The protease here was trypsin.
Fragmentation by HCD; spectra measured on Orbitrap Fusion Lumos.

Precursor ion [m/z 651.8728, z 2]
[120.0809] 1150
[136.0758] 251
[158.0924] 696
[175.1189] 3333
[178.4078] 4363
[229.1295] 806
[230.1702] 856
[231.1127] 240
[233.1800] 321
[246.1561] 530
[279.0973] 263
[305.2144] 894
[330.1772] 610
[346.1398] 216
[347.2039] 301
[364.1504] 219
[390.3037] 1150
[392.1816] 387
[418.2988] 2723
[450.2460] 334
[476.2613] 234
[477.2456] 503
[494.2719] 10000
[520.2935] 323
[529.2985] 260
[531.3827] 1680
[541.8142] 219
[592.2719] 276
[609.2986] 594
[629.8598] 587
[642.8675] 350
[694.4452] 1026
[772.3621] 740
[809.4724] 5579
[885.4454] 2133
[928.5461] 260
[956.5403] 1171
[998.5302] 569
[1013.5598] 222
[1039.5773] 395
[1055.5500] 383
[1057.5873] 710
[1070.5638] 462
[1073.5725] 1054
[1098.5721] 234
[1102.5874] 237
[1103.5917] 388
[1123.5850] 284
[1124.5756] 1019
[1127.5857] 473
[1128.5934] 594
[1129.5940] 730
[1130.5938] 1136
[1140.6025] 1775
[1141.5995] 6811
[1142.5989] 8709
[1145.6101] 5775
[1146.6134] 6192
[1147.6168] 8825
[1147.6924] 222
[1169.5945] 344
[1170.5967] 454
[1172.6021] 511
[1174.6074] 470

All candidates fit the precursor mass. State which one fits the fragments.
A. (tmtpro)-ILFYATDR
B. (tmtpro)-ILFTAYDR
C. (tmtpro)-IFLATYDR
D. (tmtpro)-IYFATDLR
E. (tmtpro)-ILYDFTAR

It is E, (tmtpro)-ILYDFTAR. Number of matched b and y ions: 5 for A, 5 for B, 3 for C, 3 for D and 13 for E.

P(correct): 0.99
Matched peaks: {"y_4": 494.2719, "b_4": 809.4724, "y_1": 175.1189, "b_1": 418.2988, "y_7": 885.4454, "b_2": 531.3827, "b_5": 956.5403, "Imm-F": 120.0809, "a_1": 390.3037, "b_3": 694.4452, "whole tag": 305.2144, "y_2-NH3": 229.1295, "y_6": 772.3621, "b_6": 1057.5873, "y_1-NH3": 158.0924, "y_3-NH3": 330.1772, "y_5": 609.2986, "y_2": 246.1561, "y_4-NH3": 477.2456, "b_6-H2O": 1039.5773, "int(LYD)": 392.1816, "prec-H2O 2+": 642.8675, "y_3": 347.2039, "y_5-NH3": 592.2719, "a_5": 928.5461, "Imm-Y": 136.0758, "y_4-H2O": 476.2613, "int(DFT)": 364.1504, "int(DFT-H2O)": 346.1398}